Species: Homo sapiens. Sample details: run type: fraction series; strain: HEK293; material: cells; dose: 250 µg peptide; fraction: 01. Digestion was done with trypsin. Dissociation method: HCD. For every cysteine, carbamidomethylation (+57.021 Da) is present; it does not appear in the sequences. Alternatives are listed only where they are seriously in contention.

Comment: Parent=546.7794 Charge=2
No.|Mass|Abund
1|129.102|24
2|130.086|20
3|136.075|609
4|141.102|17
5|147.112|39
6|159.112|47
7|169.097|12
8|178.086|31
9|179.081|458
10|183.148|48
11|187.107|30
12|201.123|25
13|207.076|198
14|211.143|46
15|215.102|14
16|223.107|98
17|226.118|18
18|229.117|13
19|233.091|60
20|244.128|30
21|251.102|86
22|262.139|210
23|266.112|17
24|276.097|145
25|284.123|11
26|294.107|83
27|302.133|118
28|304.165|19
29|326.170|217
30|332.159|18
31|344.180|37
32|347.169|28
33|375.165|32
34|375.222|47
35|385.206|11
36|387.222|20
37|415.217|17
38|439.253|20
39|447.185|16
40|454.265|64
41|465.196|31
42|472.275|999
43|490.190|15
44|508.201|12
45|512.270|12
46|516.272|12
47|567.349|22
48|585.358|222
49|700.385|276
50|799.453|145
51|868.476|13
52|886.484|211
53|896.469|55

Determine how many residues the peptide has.
9 residues in total.

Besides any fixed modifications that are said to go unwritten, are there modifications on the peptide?
Yes. Present: carbamylation on the N-terminus.

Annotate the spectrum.
147.112 (y1 +K), 262.139 (y2 +D), 375.222 (y3 +L), 472.275 (y4 +P), 585.358 (y5 +I), 700.385 (y6 +D), 799.453 (y7 +V), 886.484 (y8 +S), 207.076 (b1 +(+43.01)-Y), 294.107 (b2 +S), 508.201 (b4 +VD), 129.102 (y1-H2O), 130.086 (y1-NH3), 244.128 (y2-H2O), 454.265 (y4-H2O), 567.349 (y5-H2O), 868.476 (y8-H2O), 276.097 (b2-H2O), 375.165 (b3-H2O), 490.190 (b4-H2O), 179.081 (a1), 266.112 (a2), 159.112 (internal-SV-CO), 169.097 (internal-SV-H2O), 183.148 (internal-IP-CO), 187.107 (internal-SV), 201.123 (internal-DI-CO), 211.143 (internal-IP), 215.102 (internal-VD), 229.117 (internal-DI), 284.123 (internal-SVD-H2O), 302.133 (internal-SVD), 326.170 (internal-DIP), 415.217 (internal-SVDI), 439.253 (internal-DIPL), 136.075 (imm Y)

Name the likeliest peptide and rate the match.
(+43.01)-YSVDIPLDK
ID confidence: 99%
Close rivals: -